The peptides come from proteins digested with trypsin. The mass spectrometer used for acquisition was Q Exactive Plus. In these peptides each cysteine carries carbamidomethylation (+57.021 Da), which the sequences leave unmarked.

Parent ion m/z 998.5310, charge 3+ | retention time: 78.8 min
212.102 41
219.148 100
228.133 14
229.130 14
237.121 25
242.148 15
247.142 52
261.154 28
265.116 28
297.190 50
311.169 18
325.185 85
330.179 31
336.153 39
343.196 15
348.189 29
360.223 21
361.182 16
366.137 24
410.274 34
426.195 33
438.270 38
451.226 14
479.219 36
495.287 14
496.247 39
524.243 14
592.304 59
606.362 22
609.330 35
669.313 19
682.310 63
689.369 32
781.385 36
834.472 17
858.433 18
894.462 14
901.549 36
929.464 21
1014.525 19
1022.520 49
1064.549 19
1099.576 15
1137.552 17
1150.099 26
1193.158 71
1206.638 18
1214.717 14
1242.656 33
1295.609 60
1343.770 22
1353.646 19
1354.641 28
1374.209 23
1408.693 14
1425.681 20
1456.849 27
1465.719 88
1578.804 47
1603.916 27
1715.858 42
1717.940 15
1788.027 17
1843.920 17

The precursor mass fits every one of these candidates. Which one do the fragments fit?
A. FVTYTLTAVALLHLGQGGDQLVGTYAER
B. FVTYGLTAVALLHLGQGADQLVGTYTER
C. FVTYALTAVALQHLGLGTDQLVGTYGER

Pick C, FVTYALTAVALQHLGLGTDQLVGTYGER.

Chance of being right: 0.99
Fragment assignments:
* 219.148 = a2
* 228.133 = int GLG
* 229.130 = b2-18
* 237.121 = int TY-28
* 242.148 = int LQ
* 247.142 = b2
* 265.116 = int TY
* 330.179 = b3-18
* 336.153 = int TYA
* 343.196 = int TAVA
* 348.189 = b3
* 361.182 = y3
* 524.243 = y4
* 682.310 = y6
* 781.385 = y7
* 858.433 = y16(2+)
* 894.462 = y8
* 1014.525 = y19(2+)
* 1022.520 = y9
* 1099.576 = y21(2+)
* 1137.552 = y10
* 1150.099 = y22(2+)
* 1206.638 = y23(2+)
* 1295.609 = y12
* 1374.209 = y26(2+)
* 1408.693 = y13
* 1465.719 = y14
* 1578.804 = y15
* 1715.858 = y16
* 1843.920 = y17